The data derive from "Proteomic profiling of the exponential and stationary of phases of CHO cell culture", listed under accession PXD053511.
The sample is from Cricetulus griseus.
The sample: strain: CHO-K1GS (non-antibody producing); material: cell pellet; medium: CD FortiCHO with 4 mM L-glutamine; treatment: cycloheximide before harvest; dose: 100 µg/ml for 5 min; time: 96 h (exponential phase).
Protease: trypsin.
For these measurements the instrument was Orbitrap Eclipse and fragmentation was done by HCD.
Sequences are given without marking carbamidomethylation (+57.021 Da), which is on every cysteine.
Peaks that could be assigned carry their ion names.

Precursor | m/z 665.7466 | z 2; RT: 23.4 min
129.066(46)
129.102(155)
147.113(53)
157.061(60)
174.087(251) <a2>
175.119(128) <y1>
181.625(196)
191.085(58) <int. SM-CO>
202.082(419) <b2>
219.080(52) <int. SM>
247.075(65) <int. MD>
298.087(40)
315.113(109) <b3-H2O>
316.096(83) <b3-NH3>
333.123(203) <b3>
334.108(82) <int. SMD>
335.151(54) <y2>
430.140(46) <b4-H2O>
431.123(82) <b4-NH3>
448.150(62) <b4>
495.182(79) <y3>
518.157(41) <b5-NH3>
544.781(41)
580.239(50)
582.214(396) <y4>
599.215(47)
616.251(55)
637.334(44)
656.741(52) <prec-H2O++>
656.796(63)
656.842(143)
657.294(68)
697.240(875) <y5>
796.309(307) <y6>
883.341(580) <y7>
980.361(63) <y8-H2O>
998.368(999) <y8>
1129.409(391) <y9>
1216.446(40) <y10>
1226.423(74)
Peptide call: NSMDSVDSCCR
Estimated probability: 0.99
Alternative assignments: none
Mods: only the fixed ones; Formula: C47H79N17O22S3; Theoretical neutral mass: 1329.4748 Da; Error: +2.9 ppm; Share of listed intensity explained: 83%; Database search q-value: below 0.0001